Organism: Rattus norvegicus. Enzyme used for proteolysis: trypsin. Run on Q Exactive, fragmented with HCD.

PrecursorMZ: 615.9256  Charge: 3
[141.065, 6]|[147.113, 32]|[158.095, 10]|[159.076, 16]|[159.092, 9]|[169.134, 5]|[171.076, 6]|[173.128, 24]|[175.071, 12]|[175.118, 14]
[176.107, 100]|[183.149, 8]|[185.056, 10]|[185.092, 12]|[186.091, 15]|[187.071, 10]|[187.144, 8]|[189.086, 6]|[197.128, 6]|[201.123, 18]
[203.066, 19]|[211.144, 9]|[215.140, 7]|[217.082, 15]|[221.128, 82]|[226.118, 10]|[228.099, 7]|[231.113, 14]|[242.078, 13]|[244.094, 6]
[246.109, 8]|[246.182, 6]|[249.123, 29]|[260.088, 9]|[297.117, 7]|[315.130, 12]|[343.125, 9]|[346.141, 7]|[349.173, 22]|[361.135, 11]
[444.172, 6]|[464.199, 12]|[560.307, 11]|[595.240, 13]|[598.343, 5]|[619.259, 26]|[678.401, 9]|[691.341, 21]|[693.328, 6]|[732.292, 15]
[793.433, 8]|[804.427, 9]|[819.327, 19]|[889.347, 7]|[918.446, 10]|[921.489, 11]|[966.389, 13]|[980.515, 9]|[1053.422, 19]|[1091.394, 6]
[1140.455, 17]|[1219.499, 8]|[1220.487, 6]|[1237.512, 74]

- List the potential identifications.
  * FTDSGTPSSFSHMDSDK	confident, 99%

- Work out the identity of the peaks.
  141.065 is int. GT-H2O | 147.113 is y1 | 159.076 is int. GT | 175.071 is int. SS | 185.056 is int. DS-H2O | 185.092 is int. PS | 189.086 is int. TD-CO | 203.066 is int. DS | 217.082 is int. TD | 221.128 is a2 | 228.099 is int. SGT-H2O | 231.113 is b2-H2O | 242.078 is int. DSG-H2O | 246.109 is int. SGT | 249.123 is b2 | 260.088 is int. DSG | 346.141 is b3-H2O | 349.173 is y3 | 361.135 is int. TDSG | 464.199 is y4 | 595.240 is y5 | 619.259 is y11++ | 732.292 is y6 | 819.327 is y7 | 966.389 is y8 | 1053.422 is y9 | 1140.455 is y10 | 1219.499 is y11-H2O | 1220.487 is y11-NH3 | 1237.512 is y11

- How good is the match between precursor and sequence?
  The expected m/z is 615.9247, making the error +1.4 ppm.

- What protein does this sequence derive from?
  Torsin-1A-interacting protein 2 (Tor1aip2, Q6P752), residues 534 to 550.